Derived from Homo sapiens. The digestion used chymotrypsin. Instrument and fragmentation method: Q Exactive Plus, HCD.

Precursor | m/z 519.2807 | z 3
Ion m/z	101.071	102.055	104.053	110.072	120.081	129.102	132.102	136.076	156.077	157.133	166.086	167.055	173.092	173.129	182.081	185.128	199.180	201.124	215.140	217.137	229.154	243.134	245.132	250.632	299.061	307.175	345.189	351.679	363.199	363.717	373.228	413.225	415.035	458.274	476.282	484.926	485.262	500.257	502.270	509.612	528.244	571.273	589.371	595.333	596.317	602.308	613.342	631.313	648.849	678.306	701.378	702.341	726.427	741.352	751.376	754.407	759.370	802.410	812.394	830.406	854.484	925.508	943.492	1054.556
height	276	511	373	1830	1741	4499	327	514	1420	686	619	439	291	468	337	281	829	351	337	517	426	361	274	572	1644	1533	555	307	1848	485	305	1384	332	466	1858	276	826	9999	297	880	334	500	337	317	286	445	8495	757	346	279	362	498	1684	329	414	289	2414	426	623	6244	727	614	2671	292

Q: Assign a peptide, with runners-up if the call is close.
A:
- KMIEEAGAIISTRH [0.99]

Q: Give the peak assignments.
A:
- 102.055: immonium E
- 104.053: immonium M
- 110.072: immonium H
- 156.077: y1
- 157.133: internal-AI-CO
- 173.129: internal-IS-CO
- 185.128: internal-AI
- 201.124: internal-IS
- 215.140: internal-IE-CO
- 217.137: internal-MI-CO
- 243.134: internal-IE
- 245.132: internal-MI
- 250.632: y4++
- 307.175: y5++
- 345.189: internal-STR
- 351.679: b6++
- 363.717: y6++
- 373.228: b3
- 413.225: y3
- 458.274: internal-ISTR
- 500.257: y4
- 502.270: b4
- 595.333: y5-H2O
- 596.317: y5-NH3
- 613.342: y5
- 631.313: b5
- 648.849: y12++
- 726.427: y6
- 759.370: b7
- 802.410: a8
- 812.394: b8-H2O
- 830.406: b8
- 854.484: y8
- 943.492: b9
- 1054.556: y10

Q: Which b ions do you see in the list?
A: b3, b4, b5, b6, b7, b8 and b9.

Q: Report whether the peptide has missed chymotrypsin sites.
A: No, none.